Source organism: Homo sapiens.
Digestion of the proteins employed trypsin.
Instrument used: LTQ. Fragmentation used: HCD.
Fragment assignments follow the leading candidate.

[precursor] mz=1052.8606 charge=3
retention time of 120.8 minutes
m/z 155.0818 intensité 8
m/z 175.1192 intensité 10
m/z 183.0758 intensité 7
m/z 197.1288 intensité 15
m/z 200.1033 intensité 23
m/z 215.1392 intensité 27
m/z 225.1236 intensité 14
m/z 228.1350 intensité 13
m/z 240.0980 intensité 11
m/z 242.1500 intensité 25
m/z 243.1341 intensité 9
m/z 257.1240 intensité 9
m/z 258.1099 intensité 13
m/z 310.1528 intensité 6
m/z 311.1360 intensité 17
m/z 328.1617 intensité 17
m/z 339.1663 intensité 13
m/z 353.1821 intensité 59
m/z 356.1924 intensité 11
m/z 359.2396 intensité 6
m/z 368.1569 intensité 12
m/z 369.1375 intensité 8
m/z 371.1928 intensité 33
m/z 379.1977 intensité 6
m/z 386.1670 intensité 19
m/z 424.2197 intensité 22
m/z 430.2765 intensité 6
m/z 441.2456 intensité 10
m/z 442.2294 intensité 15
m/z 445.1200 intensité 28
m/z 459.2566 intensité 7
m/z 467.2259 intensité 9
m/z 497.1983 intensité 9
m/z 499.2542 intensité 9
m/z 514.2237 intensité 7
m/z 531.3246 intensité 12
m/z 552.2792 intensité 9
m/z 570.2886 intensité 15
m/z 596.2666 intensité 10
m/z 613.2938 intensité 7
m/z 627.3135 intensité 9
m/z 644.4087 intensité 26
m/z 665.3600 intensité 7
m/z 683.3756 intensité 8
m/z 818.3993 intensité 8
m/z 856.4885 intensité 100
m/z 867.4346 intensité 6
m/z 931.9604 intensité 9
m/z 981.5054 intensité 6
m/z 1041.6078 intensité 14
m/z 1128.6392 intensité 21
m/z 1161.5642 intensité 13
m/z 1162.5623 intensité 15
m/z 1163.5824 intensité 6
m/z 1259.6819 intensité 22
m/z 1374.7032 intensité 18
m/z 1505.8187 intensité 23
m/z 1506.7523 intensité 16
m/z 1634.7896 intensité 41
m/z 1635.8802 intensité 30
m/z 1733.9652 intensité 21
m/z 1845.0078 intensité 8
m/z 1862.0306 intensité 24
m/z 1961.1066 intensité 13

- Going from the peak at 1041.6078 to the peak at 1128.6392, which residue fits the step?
  Spacing 87.0314 -> serine (S), residue mass 87.0320.

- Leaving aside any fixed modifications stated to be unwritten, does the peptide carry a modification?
  Yes, the peptide has carbamidomethylation on K19.

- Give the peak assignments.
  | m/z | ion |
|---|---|
| 175.1192 | y1 |
| 200.1033 | internal QA |
| 215.1392 | a2 |
| 225.1236 | b2-H2O |
| 228.1350 | internal QV |
| 240.0980 | internal QE-H2O |
| 242.1500 | internal LQ |
| 243.1341 | b2 |
| 257.1240 | internal QQ |
| 258.1099 | internal QE |
| 328.1617 | internal QAQ |
| 353.1821 | b3-H2O |
| 356.1924 | internal QQV |
| 359.2396 | y3 |
| 368.1569 | internal QEQ-H2O |
| 371.1928 | b3 |
| 386.1670 | internal QEQ |
| 424.2197 | b4-H2O |
| 430.2765 | y4 |
| 441.2456 | internal LQAQ |
| 442.2294 | b4 |
| 499.2542 | internal QLQE |
| 514.2237 | internal QEQQ |
| 531.3246 | y5 |
| 552.2792 | b5-H2O |
| 570.2886 | b5 |
| 644.4087 | y6 |
| 665.3600 | b6-H2O |
| 683.3756 | b6 |
| 856.4885 | y8 |
| 867.4346 | y15++ |
| 1041.6078 | y9 |
| 1128.6392 | y10 |
| 1259.6819 | y11 |
| 1374.7032 | y12 |
| 1634.7896 | y14 |

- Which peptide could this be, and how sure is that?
  ELQAQLQEQQVQVEMDMSK(cam)PDLTAALR (probable)

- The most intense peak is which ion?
  Ion: y8. m/z: 856.4885. Corresponds to the last 8 residues (PDLTAALR), charge 1+.